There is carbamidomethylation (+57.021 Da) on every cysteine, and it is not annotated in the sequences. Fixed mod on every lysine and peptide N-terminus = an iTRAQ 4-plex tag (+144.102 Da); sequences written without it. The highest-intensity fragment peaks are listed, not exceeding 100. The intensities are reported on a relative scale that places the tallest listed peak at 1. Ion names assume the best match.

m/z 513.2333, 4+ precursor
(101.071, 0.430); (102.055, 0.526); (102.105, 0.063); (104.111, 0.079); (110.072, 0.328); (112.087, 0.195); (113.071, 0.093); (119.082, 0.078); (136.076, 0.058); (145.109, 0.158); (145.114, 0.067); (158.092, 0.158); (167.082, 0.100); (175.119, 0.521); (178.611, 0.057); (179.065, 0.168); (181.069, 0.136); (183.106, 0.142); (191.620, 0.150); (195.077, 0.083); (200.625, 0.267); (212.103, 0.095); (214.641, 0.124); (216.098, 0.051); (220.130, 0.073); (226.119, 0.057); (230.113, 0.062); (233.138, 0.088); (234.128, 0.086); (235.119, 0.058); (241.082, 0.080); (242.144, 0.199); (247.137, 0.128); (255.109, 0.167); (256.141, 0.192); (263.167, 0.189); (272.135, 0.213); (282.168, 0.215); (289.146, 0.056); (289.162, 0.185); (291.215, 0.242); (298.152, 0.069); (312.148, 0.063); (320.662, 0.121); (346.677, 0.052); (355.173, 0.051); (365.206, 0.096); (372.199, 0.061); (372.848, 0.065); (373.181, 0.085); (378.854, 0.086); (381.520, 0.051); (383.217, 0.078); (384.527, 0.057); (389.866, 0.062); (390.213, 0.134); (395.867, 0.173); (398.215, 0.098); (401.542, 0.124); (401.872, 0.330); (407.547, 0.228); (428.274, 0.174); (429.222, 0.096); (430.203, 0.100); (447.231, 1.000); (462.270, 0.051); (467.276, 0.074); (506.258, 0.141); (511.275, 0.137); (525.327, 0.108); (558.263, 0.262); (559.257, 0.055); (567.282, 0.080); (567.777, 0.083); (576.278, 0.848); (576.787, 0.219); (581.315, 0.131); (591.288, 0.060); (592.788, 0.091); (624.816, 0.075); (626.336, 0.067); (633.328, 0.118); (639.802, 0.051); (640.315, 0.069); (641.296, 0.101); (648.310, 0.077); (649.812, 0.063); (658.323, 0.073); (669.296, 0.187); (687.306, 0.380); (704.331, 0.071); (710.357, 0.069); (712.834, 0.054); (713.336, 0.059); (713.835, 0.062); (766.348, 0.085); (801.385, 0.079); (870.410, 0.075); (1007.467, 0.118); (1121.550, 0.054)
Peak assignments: 101.071 is Imm-Q, 102.055 is Imm-E, 110.072 is Imm-H, 112.087 is Imm-R-17, 145.109 is cleaved tag, 158.092 is y1-17, 175.119 is y1, 183.106 is b2-18^2, 212.103 is int TQ-18, 216.098 is int NT, 226.119 is int PQ, 230.113 is int TQ, 247.137 is b3-18^2, 256.141 is b3^2, 272.135 is y2-17, 282.168 is b1, 289.162 is y2, 312.148 is b4-17^2, 320.662 is b4^2, 365.206 is b2-18, 372.199 is y3-18, 373.181 is y3-17, 383.217 is b2, 390.213 is y3, 429.222 is y4-18, 430.203 is y4-17, 447.231 is y4, 506.258 is b7^2, 511.275 is b3, 558.263 is y5-18, 576.278 is y5, 624.816 is b10-98^2, 640.315 is b4, 687.306 is y6-17, 704.331 is y6, 801.385 is y7, 870.410 is y8-98
ID: HTQENTRAS(ph)PQEGTNR
ID confidence: highly likely
Could also be: nothing close
PTMs: phosphorylation on S9
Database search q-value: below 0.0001
Observed mass: 2048.904 Da

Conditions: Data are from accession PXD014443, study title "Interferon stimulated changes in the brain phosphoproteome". The biological material was derived from Mus musculus. Recorded for this sample: material: primary astrocytes; extract: singly phosphorylated peptides; fraction: 2. The enzyme used for digestion was trypsin. The mass spectrometer used for acquisition was Q Exactive.